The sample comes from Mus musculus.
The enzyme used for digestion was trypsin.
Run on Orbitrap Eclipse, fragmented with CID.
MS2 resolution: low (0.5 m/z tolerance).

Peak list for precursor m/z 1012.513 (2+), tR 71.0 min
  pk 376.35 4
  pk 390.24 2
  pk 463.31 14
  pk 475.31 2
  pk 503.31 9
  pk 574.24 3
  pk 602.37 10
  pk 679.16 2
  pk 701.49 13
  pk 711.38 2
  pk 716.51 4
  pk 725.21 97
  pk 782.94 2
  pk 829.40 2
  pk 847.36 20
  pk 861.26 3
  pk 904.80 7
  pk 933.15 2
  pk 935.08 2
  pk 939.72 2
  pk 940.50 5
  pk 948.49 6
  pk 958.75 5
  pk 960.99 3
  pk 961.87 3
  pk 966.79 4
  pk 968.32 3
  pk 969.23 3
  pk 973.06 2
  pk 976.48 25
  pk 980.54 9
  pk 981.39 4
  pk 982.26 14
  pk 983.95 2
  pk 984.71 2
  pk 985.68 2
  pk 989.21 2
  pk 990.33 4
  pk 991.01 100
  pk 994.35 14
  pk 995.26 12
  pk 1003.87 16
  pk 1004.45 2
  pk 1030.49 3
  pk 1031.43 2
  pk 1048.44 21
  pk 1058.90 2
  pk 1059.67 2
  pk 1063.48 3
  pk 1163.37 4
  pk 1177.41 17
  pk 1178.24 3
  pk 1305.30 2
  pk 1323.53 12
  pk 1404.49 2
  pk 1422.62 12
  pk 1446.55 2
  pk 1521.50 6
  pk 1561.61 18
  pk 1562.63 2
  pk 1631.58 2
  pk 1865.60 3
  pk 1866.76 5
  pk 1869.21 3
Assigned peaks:
  376.35 y1
  463.31 y2
  679.16 y4
  847.36 y6
  1048.44 y8
  1163.37 y9
  1323.53 y10
  1422.62 y11
  1521.50 y12
  390.24 b1
  503.31 b2
  602.37 b3
  701.49 b4
  861.26 b5
  976.48 b6
  1063.48 b7
  1177.41 b8
  1446.55 b11
  1561.61 b12
  829.40 y6-H2O
  1030.49 y8-H2O
  1631.58 b13-NH3
  475.31 a2
  574.24 a3
  948.49 a6
  1178.24 b8 13C
  1562.63 b12 13C
Potential peptides:
1. [+229.1629]-C[+57.0215]LVVC[+57.0215]DSNPATDSK[+229.1629] | 99%
Elemental formula: C78[13C]8H144N20[15N]2O29S2 | Monoisotopic mass: 2023.0120 Da | Matched intensity: 38% | Species: Mus musculus | Observed mass: 2023.011 Da